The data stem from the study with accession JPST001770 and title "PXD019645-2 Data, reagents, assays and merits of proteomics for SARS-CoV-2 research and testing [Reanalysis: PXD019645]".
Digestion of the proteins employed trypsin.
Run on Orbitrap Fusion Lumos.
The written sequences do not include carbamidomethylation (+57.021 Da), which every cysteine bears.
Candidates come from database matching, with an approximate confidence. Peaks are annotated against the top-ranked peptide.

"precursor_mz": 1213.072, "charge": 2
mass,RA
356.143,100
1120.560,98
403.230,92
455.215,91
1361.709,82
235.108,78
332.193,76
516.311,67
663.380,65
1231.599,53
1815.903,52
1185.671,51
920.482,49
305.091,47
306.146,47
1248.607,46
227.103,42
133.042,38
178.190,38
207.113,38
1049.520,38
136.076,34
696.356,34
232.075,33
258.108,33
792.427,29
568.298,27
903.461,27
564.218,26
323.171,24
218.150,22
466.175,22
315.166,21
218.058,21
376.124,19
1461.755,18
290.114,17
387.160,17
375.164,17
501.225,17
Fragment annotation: y(2) +AK = 218.150; y(3) +N = 332.193; y(4) +A = 403.230; y(5) +L = 516.311; y(6) +F = 663.380; y(7) +E = 792.427; y(8) +Q = 920.482; y(9) +E = 1049.520; y(10) +A = 1120.560; y(11) +Q = 1248.607; y(12) +L = 1361.709; y(16) = 1815.903; b(2) +YA = 235.108; b(3) +A = 306.146; b(4) +C = 466.175; y(3)-17 = 315.166; y(8)-17 = 903.461; y(11)-17 = 1231.599; a(2) = 207.113; int. CG = 218.058; int. PE = 227.103; int. AC = 232.075; int. EQ = 258.108; int. CGS = 305.091; int. PEE = 356.143; int. PEEV = 455.215; int. PEEVL = 568.298; int. PEEVLQ = 696.356; C(cam) immonium = 133.042; Y immonium = 136.076
Top candidate: YAACGSPEEVLQAEQEFLANAK (0.99)
Formula: C105H161N27O37S; Monoisotopic mass: 2424.1267 Da; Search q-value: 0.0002; Neutral mass: 2424.129 Da